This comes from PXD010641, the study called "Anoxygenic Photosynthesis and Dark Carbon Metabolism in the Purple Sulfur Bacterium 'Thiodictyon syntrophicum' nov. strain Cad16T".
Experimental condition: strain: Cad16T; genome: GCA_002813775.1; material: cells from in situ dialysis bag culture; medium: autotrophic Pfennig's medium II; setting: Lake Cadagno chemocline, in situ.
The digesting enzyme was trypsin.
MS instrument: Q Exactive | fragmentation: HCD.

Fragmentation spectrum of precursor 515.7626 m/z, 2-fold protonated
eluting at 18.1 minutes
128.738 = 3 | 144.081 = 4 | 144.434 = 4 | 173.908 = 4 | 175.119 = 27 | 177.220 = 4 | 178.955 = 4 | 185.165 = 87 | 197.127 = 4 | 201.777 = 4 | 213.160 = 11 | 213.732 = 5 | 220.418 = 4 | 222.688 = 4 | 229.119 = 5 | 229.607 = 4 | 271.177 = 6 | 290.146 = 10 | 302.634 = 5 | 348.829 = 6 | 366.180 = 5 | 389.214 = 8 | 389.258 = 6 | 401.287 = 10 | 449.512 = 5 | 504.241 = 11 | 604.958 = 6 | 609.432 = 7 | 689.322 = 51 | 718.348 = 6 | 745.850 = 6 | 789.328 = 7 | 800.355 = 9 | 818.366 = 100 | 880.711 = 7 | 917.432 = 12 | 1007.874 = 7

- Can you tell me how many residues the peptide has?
  9 residues in total.

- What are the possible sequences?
  * LVEGQDVDR, 0.99

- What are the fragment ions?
  175.119  y1
185.165  a2
213.160  b2
229.119  internal-VE
290.146  y2
389.214  y3
504.241  y4
689.322  y6
800.355  y7-H2O
818.366  y7
917.432  y8

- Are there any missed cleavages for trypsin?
  There are none.

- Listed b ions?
  b2.